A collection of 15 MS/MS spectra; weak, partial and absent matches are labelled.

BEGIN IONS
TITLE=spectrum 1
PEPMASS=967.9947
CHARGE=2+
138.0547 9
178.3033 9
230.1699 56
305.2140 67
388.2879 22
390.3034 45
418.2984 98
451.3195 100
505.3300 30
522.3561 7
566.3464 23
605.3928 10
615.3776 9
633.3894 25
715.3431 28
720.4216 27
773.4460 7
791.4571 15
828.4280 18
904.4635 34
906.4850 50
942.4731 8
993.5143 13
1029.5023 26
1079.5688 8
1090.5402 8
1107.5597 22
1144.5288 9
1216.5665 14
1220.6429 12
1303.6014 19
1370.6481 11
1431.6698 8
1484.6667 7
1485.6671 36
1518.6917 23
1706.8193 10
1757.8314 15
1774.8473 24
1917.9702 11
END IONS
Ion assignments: y1 +K[+304.2071] = 451.3195, y2 +D = 566.3464, y3 +C[+45.9877] = 715.3431, y4 +L = 828.4280, y5 +N = 942.4731, y6 +S = 1029.5023, y7 +D = 1144.5288, b1 +[+304.2071]-L = 418.2984, b2 +S = 505.3300, b3 +Q = 633.3894, b4 +S = 720.4216, b5 +A = 791.4571, b6 +D = 906.4850, b7 +S = 993.5143, b8 +N = 1107.5597, b9 +L = 1220.6429, b11 +C[+45.9877]D = 1484.6667, b3-H2O = 615.3776, b5-H2O = 773.4460, b8-NH3 = 1090.5402, a1 = 390.3034, a3 = 605.3928, a8 = 1079.5688, cleaved tag = 305.2140
ID: [+304.2071]-LSQSADSNLC[+45.9877]DK[+304.2071] (90%)
Neutral mass: 1933.975 Da

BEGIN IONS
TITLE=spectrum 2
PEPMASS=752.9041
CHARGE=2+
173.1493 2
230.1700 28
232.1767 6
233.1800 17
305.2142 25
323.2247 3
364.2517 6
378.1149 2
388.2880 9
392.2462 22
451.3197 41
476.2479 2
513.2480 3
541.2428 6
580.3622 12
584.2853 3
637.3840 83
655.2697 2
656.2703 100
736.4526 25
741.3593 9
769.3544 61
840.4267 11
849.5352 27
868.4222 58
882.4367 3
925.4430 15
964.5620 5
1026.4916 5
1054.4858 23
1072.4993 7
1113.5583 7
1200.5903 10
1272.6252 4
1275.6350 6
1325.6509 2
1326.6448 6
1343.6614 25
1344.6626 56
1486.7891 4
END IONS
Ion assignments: y1 +K[+304.2071] = 451.3197, y2 +E = 580.3622, y3 +G = 637.3840, y4 +V = 736.4526, y5 +L = 849.5352, y6 +D = 964.5620, y7 +C[+45.9877] = 1113.5583, b1 +[+304.2071]-S = 392.2462, b2 +C[+45.9877] = 541.2428, b3 +D = 656.2703, b4 +L = 769.3544, b5 +V = 868.4222, b6 +G = 925.4430, b7 +E = 1054.4858, a1 = 364.2517, a2 = 513.2480, a4 = 741.3593, a5 = 840.4267, a7 = 1026.4916, int C[+45.9877]DL = 378.1149, cleaved tag = 305.2142
ID: [+304.2071]-SC[+45.9877]DLVGEK[+304.2071] (90%)
Neutral mass: 1503.794 Da

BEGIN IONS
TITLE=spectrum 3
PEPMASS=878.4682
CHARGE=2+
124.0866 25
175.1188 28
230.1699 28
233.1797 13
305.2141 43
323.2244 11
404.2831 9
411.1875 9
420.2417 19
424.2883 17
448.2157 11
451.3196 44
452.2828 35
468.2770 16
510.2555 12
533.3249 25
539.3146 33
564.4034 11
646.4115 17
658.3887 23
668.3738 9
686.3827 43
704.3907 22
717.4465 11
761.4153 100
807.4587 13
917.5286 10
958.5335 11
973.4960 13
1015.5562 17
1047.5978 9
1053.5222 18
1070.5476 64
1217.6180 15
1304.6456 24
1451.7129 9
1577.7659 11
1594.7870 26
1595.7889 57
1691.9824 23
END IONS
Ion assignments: y1 +R = 175.1188, y4 +GSE = 448.2157, y7 +TVI = 761.4153, y9 +PD = 973.4960, y10 +P = 1070.5476, y11 +F = 1217.6180, y12 +S = 1304.6456, b1 +[TMTpro]-F = 452.2828, b2 +S = 539.3146, b3 +F = 686.3827, y10-NH3 = 1053.5222, b3-H2O = 668.3738, a1 = 424.2883, a3 = 658.3887, int PPDT = 411.1875, int PPDTV = 510.2555, cleaved tag = 305.2141
ID: [TMTpro]-FSFPPDTVIGSER (99%)
Theoretical neutral mass: 1754.9164 Da; Neutral mass: 1754.922 Da; Residues whose order the peaks leave open: P5-D6, T7-I9, G10-E12

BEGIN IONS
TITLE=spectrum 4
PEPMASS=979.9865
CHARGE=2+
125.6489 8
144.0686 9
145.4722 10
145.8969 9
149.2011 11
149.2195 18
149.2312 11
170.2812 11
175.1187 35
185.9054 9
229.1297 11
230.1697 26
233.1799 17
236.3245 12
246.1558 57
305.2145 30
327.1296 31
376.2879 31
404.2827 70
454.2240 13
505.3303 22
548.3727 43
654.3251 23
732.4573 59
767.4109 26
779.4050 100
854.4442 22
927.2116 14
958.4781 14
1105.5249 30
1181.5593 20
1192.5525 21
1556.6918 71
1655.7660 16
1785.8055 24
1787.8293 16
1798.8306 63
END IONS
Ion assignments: y1 +R = 175.1187, y2 +A = 246.1558, y7 = 779.4050, y10 +PND = 1105.5249, y11 +S = 1192.5525, b1 +[+304.2071]-V = 404.2827, b2 +T = 505.3303, b3 +C[+45.9877] = 654.3251, b4 +I = 767.4109, b5 +S = 854.4442, y2-NH3 = 229.1297, a1 = 376.2879, int PND = 327.1296, cleaved tag = 305.2145
ID: [+304.2071]-VTC[+45.9877]ISPNDVSFAEAR (90%)
Neutral mass: 1957.958 Da

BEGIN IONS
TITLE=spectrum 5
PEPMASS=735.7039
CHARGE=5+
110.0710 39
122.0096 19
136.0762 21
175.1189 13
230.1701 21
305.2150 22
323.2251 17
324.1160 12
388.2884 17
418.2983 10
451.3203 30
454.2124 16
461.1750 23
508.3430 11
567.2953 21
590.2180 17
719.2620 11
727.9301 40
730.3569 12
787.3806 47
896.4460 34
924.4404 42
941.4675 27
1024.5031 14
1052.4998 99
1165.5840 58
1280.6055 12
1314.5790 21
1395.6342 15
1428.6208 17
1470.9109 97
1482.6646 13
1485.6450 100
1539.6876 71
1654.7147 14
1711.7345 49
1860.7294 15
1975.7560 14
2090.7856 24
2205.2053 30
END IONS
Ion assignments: y1 +R = 175.1189, y2 +C[+45.9877] = 324.1160, y3 +H = 461.1750, y4 +E = 590.2180, y5 +E = 719.2620, y7 +EK[+304.2071] = 1280.6055, y8 +D = 1395.6342, y9 +S = 1482.6646, y10 +G = 1539.6876, y11 +D = 1654.7147, y12 +G = 1711.7345, y13 +C[+45.9877] = 1860.7294, y14 +D = 1975.7560, y15 +D = 2090.7856, b1 +[+304.2071]-C[+45.9877] = 454.2124, b2 +I = 567.2953, b3 +Y = 730.3569, b4 +G = 787.3806, b5 +H = 924.4404, b6 +Q = 1052.4998, b7 +L = 1165.5840, b8 +C[+45.9877] = 1314.5790, b9 +N = 1428.6208, b10 +G = 1485.6450, a5 = 896.4460, a6 = 1024.5031, H immonium = 110.0710, Y immonium = 136.0762, cleaved tag = 305.2150
ID: [+304.2071]-C[+45.9877]IYGHQLC[+45.9877]NGVDDC[+45.9877]GDGSDEK[+304.2071]EEHC[+45.9877]R (90%)
Neutral mass: 3673.483 Da

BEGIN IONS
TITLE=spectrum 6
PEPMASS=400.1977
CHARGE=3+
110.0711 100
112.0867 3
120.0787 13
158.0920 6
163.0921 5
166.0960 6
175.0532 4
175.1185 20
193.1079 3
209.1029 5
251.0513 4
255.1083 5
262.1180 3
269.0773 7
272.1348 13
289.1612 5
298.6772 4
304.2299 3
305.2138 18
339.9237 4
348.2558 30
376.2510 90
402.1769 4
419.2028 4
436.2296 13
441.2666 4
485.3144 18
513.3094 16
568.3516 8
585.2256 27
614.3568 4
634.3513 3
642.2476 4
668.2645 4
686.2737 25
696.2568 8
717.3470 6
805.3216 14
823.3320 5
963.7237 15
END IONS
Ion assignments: y1 +R = 175.1185, y2 +N = 289.1612, y3 +F = 436.2296, y4 +C[+45.9877] = 585.2256, y5 +T = 686.2737, y6 +H = 823.3320, b1 +[+304.2071]-A = 376.2510, b2 +H = 513.3094, b3 +T = 614.3568, y1-NH3 = 158.0920, y2-NH3 = 272.1348, y3-NH3 = 419.2028, y5-H2O = 668.2645, y6-H2O = 805.3216, b3-H2O^2 = 298.6772, a1 = 348.2558, a2 = 485.3144, int TC[+45.9877] = 251.0513, int FN = 262.1180, H immonium = 110.0711, R-NH3 immonium = 112.0867, F immonium = 120.0787, cleaved tag = 305.2138
ID: [+304.2071]-AHTC[+45.9877]FNR (90%)
Neutral mass: 1197.571 Da

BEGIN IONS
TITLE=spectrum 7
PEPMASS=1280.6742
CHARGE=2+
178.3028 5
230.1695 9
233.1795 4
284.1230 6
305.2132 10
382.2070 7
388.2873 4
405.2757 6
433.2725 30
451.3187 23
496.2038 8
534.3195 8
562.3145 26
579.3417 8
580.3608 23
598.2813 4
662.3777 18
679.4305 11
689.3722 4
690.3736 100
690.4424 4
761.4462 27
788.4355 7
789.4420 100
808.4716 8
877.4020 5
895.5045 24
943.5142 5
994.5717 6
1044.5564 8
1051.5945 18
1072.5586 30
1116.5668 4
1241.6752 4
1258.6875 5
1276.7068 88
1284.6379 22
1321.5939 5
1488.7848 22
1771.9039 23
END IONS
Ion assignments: y1 +K[TMTpro] = 451.3187, y2 +E = 580.3608, y3 +V = 679.4305, y4 +E = 808.4716, y5 +S = 895.5045, y6 +V = 994.5717, y7 +G = 1051.5945, y9 +PQ = 1276.7068, y11 +PD = 1488.7848, y14 +PGE = 1771.9039, b1 +[TMTpro]-Q = 433.2725, b2 +E = 562.3145, b3 +Q = 690.3736, b4 +V = 789.4420, b6 +PG = 943.5142, b7 +E = 1072.5586, b9 +PD = 1284.6379, y9-H2O = 1258.6875, a1 = 405.2757, a2 = 534.3195, a3 = 662.3777, a4 = 761.4462, a7 = 1044.5564, int PGE = 284.1230, int QVPG = 382.2070, int PGEPD = 496.2038, int PQGVSE = 598.2813, cleaved tag = 305.2132
ID: [TMTpro]-QEQVPGEPDPQGVSEVEK[TMTpro] (99%)
Theoretical neutral mass: 2559.3314 Da; Neutral mass: 2559.334 Da; Residues whose order the peaks leave open: P5-G6, P8-D9, P10-Q11

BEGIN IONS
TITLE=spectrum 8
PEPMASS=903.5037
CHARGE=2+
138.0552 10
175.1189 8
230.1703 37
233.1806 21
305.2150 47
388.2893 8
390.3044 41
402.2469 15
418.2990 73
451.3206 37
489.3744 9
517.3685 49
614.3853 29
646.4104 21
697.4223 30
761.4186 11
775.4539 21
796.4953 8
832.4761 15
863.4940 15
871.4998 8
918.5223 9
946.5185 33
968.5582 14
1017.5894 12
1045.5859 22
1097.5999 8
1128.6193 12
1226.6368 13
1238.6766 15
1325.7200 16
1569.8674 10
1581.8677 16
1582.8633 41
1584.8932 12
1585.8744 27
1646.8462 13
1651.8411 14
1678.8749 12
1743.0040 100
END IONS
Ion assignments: y1 +K[TMTpro] = 451.3206, y2 +Y = 614.3853, y3 +M[Oxidation] = 761.4186, b1 +[TMTpro]-L = 418.2990, b2 +V = 517.3685, b3 +E = 646.4104, b4 +E = 775.4539, b5 +G = 832.4761, b6 +N = 946.5185, b7 +V = 1045.5859, y3-CH4SO = 697.4223, y4-CH4SO = 796.4953, b8-CH4SO = 1128.6193, a1 = 390.3044, a2 = 489.3744, a6 = 918.5223, a7 = 1017.5894, precursor-CH4SO^2 = 871.4998, cleaved tag = 305.2150
ID: [TMTpro]-LVEEGNVM[Oxidation]YK[TMTpro] (99%)
Theoretical neutral mass: 1804.9890 Da; Neutral mass: 1804.993 Da; Residues whose order the peaks leave open: none

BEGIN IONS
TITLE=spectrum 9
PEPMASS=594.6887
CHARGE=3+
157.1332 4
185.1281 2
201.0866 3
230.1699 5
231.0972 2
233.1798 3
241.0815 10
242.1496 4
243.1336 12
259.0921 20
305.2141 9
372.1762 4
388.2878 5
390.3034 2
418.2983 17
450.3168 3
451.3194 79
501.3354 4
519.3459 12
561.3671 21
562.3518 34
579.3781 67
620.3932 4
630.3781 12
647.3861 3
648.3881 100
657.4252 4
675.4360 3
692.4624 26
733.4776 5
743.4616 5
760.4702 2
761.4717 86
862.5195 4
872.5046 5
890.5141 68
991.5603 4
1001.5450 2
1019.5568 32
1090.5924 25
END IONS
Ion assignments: y1 +K[TMTpro] = 451.3194, y2 +Q = 579.3781, y3 +L = 692.4624, b1 +[TMTpro]-L = 418.2983, b2 +T = 519.3459, b3 +E = 648.3881, b4 +L = 761.4717, b5 +E = 890.5141, b6 +E = 1019.5568, b7 +A = 1090.5924, y2-H2O = 561.3671, y2-NH3 = 562.3518, y3-NH3 = 675.4360, b2-H2O = 501.3354, b3-H2O = 630.3781, b4-H2O = 743.4616, b5-H2O = 872.5046, b6-H2O = 1001.5450, a1 = 390.3034, a3 = 620.3932, a4 = 733.4776, a5 = 862.5195, a6 = 991.5603, int AL-CO = 157.1332, int AL = 185.1281, int EA = 201.0866, int TE = 231.0972, int EE-H2O = 241.0815, int LQ = 242.1496, int EL = 243.1336, int EE = 259.0921, int ELE = 372.1762, cleaved tag = 305.2141
ID: [TMTpro]-LTELEEALQK[TMTpro] (99%)
Theoretical neutral mass: 1781.0432 Da; Neutral mass: 1781.044 Da; Residues whose order the peaks leave open: none

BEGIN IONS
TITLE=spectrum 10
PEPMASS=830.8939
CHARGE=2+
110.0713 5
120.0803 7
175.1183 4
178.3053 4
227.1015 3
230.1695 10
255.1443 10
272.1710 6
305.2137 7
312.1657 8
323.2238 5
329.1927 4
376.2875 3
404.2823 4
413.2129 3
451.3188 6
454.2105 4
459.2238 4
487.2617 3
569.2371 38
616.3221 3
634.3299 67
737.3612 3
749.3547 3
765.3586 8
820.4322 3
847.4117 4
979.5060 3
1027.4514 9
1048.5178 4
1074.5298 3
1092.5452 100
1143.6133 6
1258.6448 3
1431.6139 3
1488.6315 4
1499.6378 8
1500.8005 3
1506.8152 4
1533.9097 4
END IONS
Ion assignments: y1 +R = 175.1183, y2 +P = 272.1710, y3 +G = 329.1927, y5 +GT = 487.2617, y6 +F = 634.3299, y7 +D = 749.3547, y10 +PVF = 1092.5452, b1 +[+304.2071]-C[+45.9877] = 454.2105, b2 +D = 569.2371, b4 +PV = 765.3586, b6 +FD = 1027.4514, y2-NH3 = 255.1443, y3-NH3 = 312.1657, y4-NH3 = 413.2129, y6-H2O = 616.3221, y10-H2O = 1074.5298, a4 = 737.3612, int DPVF = 459.2238, F immonium = 120.0803, cleaved tag = 305.2137
ID: [+304.2071]-C[+45.9877]DPVFDFGTGPR (90%)
Neutral mass: 1659.773 Da

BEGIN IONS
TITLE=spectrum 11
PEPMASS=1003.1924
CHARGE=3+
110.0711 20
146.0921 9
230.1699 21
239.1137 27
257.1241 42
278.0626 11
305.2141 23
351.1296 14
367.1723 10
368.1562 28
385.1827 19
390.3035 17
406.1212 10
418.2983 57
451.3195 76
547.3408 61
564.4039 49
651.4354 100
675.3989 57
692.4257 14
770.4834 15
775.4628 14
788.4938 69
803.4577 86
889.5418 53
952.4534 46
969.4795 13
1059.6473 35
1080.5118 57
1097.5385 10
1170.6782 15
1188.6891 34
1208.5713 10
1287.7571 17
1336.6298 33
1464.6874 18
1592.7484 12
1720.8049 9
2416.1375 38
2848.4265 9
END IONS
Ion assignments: y1 +K[+304.2071] = 451.3195, y2 +L = 564.4039, y3 +S = 651.4354, y4 +H = 788.4938, y5 +T = 889.5418, y7 +GL = 1059.6473, y8 +E = 1188.6891, y9 +V = 1287.7571, b1 +[+304.2071]-L = 418.2983, b2 +E = 547.3408, b3 +Q = 675.3989, b4 +Q = 803.4577, b5 +C[+45.9877] = 952.4534, b6 +Q = 1080.5118, b7 +Q = 1208.5713, b8 +Q = 1336.6298, b9 +Q = 1464.6874, b10 +Q = 1592.7484, b11 +Q = 1720.8049, y4-H2O = 770.4834, y8-H2O = 1170.6782, a1 = 390.3035, a4 = 775.4628, int TH = 239.1137, int QQ = 257.1241, int QC[+45.9877] = 278.0626, int QQQ = 385.1827, int QQC[+45.9877] = 406.1212, H immonium = 110.0711, cleaved tag = 305.2141
ID: [+304.2071]-LEQQC[+45.9877]QQQQQQVEGLTHSLK[+304.2071] (90%)
Neutral mass: 3006.555 Da

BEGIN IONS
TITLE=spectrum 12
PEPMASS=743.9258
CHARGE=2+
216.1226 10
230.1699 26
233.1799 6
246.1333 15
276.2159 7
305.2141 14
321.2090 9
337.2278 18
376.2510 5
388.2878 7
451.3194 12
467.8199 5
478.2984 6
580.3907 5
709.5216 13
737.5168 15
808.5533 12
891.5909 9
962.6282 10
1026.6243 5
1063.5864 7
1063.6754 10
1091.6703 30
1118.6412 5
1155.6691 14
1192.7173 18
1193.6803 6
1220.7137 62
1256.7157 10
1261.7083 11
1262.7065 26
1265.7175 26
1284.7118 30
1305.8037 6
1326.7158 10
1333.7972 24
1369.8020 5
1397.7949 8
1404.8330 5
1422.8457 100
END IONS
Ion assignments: y1 +K[TMTpro] = 451.3194, b1 +[TMTpro]-A = 376.2510, cleaved tag = 305.2141
ID: [TMTpro]-AMSLEEAK[TMTpro] (50%) or [TMTpro]-AM[Oxidation]AEELAK[TMTpro] (10%)
Neutral mass: 1485.837 Da

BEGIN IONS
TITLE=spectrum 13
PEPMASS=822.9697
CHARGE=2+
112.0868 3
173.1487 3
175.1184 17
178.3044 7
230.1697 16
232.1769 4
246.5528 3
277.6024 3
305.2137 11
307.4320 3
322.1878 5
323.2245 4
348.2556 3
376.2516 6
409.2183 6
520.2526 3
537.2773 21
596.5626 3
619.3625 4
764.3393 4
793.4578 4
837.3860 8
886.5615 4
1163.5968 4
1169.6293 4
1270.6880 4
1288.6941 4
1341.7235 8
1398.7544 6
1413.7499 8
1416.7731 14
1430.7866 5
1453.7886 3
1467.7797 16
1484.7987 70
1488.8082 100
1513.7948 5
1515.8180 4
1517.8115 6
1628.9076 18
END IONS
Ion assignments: y1 +R = 175.1184, y2 +F = 322.1878, y3 +S = 409.2183, y4 +Q = 537.2773, y7 +GNE = 837.3860, b1 +[TMTpro]-A = 376.2516, y4-NH3 = 520.2526, b8-NH3 = 1453.7886, a1 = 348.2556, R-NH3 immonium = 112.0868, cleaved tag = 305.2137
ID: [TMTpro]-AK[TMTpro]GNEQSFR (99%)
Theoretical neutral mass: 1643.9240 Da; Neutral mass: 1643.925 Da; Residues whose order the peaks leave open: G3-E5

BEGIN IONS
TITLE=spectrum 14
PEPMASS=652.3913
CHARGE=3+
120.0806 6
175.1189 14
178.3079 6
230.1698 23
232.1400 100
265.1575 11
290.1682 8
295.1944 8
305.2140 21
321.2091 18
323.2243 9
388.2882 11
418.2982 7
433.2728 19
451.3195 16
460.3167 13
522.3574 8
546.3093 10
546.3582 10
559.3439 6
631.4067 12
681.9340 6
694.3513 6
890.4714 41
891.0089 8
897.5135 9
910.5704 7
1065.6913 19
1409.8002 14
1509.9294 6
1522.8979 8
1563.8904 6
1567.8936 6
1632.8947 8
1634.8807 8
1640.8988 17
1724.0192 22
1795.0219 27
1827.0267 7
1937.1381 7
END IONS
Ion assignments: y1 +R = 175.1189, y2 +G = 232.1400, y6 = 694.3513, y8 +PV = 890.4714, y10 +SK[TMTpro] = 1409.8002, y11 +L = 1522.8979, b1 +[TMTpro]-Q = 433.2728, b2 +L = 546.3582, b4 +SK[TMTpro] = 1065.6913, b6^2 +PV = 631.4067, b7^2 +T = 681.9340, b8 +F = 1509.9294, b10 +VD = 1724.0192, F immonium = 120.0806, cleaved tag = 305.2140
ID: [TMTpro]-QLSK[TMTpro]PVTFVDGR (99%)
Theoretical neutral mass: 1954.1497 Da; Neutral mass: 1954.152 Da; Residues whose order the peaks leave open: S3-K4, P5-V6, V9-D10

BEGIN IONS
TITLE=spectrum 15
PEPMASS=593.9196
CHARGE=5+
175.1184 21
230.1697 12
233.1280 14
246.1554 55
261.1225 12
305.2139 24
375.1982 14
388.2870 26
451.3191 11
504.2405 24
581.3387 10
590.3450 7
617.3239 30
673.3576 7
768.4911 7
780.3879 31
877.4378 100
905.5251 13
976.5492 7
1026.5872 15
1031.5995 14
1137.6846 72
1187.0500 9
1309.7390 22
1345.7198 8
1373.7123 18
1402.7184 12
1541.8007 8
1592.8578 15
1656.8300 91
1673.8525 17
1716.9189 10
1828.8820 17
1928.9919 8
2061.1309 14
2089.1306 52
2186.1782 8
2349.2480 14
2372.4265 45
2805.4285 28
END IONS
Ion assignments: y1 +R = 175.1184, y2 +A = 246.1554, y3 +E = 375.1982, y4 +E = 504.2405, y5 +I = 617.3239, y6 +Y = 780.3879, y7 +P = 877.4378, y8 +K[+304.2071] = 1309.7390, y11 +PAD = 1592.8578, y13 +C[+45.9877]S = 1828.8820, b4 = 1137.6846, b6 +C[+45.9877]S = 1373.7123, b8 +PA = 1541.8007, b9 +D = 1656.8300, b10 +K[+304.2071] = 2089.1306, b11 +P = 2186.1782, b12 +Y = 2349.2480, a6 = 1345.7198, a10 = 2061.1309, int PY-CO = 233.1280, int PY = 261.1225, cleaved tag = 305.2139
ID: [+304.2071]-K[+304.2071]REDC[+45.9877]SPADK[+304.2071]PYIEEAR (90%)
Neutral mass: 2964.562 Da

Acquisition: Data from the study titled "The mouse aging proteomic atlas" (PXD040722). Sample origin: Mus musculus. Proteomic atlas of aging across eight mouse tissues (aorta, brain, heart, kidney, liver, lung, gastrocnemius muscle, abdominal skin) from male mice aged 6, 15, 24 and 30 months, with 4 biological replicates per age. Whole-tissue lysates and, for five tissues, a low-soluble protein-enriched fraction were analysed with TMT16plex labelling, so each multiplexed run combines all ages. Digestion of the proteins employed trypsin. Data were collected on Orbitrap Fusion Lumos.